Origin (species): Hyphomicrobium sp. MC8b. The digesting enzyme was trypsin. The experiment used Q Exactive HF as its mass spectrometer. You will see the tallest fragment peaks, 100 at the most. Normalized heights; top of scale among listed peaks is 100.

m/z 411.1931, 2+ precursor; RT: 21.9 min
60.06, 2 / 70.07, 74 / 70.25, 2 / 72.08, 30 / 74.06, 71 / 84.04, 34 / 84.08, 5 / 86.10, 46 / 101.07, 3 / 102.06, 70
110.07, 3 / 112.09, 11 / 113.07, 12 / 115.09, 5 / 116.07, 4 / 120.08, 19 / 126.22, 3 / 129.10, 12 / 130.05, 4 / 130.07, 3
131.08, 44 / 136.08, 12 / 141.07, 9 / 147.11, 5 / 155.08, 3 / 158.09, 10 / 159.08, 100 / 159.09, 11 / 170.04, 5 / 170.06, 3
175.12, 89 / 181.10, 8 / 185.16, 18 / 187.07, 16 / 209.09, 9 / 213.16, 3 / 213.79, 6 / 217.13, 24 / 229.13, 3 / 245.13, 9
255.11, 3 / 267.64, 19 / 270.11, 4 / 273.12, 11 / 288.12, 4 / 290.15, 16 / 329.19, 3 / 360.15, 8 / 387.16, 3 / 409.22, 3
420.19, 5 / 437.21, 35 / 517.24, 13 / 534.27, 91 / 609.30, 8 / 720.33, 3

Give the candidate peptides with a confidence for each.
TGEPFDR (99%)

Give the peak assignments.
* 70.07 = P immonium
* 74.06 = a1
* 84.04 = E-H2O immonium
* 102.06 = E immonium
* 112.09 = R-NH3 immonium
* 120.08 = F immonium
* 131.08 = a2
* 141.07 = b2-H2O
* 158.09 = y1-NH3
* 159.08 = b2
* 175.12 = y1
* 187.07 = internal GE
* 217.13 = internal PF-CO
* 245.13 = internal PF
* 267.64 = y4++
* 270.11 = b3-H2O
* 273.12 = y2-NH3
* 288.12 = b3
* 290.15 = y2
* 360.15 = internal PFD
* 420.19 = y3-NH3
* 437.21 = y3
* 517.24 = y4-NH3
* 534.27 = y4
* 720.33 = y6

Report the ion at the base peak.
The ion b2 accounts for m/z 159.08: the first 2 residues (TG), charge 1+.

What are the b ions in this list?
b2 and b3.

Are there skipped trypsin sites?
No missed cleavages.